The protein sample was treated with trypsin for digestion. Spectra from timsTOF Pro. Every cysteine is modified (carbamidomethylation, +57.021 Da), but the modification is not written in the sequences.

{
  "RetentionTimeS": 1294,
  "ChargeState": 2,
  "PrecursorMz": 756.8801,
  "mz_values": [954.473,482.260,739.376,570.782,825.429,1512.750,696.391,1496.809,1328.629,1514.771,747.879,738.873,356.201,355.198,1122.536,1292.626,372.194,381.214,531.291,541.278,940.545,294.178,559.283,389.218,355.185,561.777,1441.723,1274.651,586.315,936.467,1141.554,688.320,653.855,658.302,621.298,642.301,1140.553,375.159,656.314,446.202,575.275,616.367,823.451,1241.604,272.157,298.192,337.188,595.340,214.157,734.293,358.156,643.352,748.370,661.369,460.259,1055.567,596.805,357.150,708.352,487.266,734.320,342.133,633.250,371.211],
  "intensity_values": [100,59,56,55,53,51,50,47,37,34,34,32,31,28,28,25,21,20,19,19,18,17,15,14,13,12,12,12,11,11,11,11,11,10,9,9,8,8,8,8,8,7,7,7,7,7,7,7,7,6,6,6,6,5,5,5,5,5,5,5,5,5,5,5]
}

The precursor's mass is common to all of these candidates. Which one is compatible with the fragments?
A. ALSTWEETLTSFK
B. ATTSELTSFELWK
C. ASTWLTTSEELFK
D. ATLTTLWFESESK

A; ALSTWEETLTSFK.

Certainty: 0.99
Explained peaks:
- 272.16: b3+
- 294.18: y2+
- 355.20: b4-H2O+
- 381.21: y3+
- 482.26: y4+
- 531.29: a5+
- 541.28: b5-H2O+
- 559.28: b5+
- 561.78: y9-H2O++
- 570.78: y9++
- 595.34: y5+
- 621.30: y10++
- 656.31: y11-NH3++
- 688.32: b6+
- 696.39: y6+
- 747.88: prec-H2O++
- 748.37: prec-NH3++
- 825.43: y7+
- 936.47: y8-H2O+
- 954.47: y8+
- 1122.54: y9-H2O+
- 1140.55: y9+
- 1141.55: y9+ isotope
- 1241.60: y10+
- 1328.63: y11+
- 1441.72: y12+
- 1512.75: prec+